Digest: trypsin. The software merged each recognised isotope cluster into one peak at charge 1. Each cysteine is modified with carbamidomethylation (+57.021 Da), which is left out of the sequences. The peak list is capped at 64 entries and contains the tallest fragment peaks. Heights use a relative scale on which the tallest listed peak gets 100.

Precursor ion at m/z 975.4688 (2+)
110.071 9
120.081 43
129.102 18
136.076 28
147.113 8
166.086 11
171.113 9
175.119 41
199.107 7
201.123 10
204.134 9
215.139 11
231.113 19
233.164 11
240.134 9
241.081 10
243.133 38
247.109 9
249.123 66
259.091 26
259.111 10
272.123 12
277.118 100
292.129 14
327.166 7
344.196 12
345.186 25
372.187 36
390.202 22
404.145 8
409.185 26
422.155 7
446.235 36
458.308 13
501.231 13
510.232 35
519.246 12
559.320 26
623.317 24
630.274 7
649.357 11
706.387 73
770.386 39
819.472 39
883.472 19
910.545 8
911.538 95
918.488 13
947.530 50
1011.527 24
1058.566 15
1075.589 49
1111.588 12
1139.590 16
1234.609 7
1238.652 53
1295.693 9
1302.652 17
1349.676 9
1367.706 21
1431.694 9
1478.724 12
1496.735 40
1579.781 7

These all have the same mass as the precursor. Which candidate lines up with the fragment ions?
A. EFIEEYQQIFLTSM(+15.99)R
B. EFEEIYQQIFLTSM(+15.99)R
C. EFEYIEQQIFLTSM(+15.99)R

Select A (EFIEEYQQIFLTSM(+15.99)R). Matches among the b and y ions: 13 for A, 10 for B and 9 for C.

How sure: secure, 99%
Interpreted peaks: 120.081 -> Imm-F, 136.076 -> Imm-Y, 175.119 -> y1, 249.123 -> a2, 259.111 -> b2-H2O, 277.118 -> b2, 345.186 -> y3-CH4SO, 390.202 -> b3, 404.145 -> internal EEY-H2O, 409.185 -> y3, 422.155 -> internal EEY, 446.235 -> y4-CH4SO, 501.231 -> b4-H2O, 510.232 -> y4, 519.246 -> b4, 559.320 -> y5-CH4SO, 623.317 -> y5, 630.274 -> b5-H2O, 706.387 -> y6-CH4SO, 770.386 -> y6, 819.472 -> y7-CH4SO, 883.472 -> y7, 947.530 -> y8-CH4SO, 1011.527 -> y8, 1075.589 -> y9-CH4SO, 1139.590 -> y9, 1238.652 -> y10-CH4SO, 1302.652 -> y10, 1431.694 -> y11, 1496.735 -> y12-CH4SO